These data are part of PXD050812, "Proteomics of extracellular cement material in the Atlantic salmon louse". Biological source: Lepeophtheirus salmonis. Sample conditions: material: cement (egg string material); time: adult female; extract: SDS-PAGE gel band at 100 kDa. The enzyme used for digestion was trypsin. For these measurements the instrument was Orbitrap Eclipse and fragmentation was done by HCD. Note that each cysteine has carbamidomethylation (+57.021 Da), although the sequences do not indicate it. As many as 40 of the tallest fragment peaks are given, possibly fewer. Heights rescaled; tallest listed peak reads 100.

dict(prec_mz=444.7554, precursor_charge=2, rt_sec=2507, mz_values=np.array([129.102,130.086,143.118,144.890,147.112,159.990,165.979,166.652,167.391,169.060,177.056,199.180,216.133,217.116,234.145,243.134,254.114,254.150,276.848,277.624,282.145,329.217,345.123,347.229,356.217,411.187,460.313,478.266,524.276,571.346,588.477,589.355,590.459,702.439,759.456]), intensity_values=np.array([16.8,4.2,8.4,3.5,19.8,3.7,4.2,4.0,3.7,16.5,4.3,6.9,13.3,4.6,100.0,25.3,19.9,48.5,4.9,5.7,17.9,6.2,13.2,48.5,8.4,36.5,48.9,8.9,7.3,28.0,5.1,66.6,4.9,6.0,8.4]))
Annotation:
129.102 y1-H2O
130.086 y1-NH3
147.112 y1
169.060 b2-H2O
216.133 y2-H2O
217.116 y2-NH3
234.145 y2
243.134 internal-IE
282.145 b3-H2O
329.217 y3-H2O
347.229 y3
356.217 internal-IEL
411.187 b4-H2O
460.313 y4
524.276 b5-H2O
571.346 y5-H2O
589.355 y5
702.439 y6
759.456 y7
Matches: {"EGIELLSK": "99%"}
Modified residues: none
Formula: C39H69N9O14
Monoisotopic mass: 887.4964 Da
Precursor error: -0.2 ppm
Cleavages seen: 7 of 7
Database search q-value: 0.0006
Precursor neutral mass: 887.496 Da
Order taken from the database: none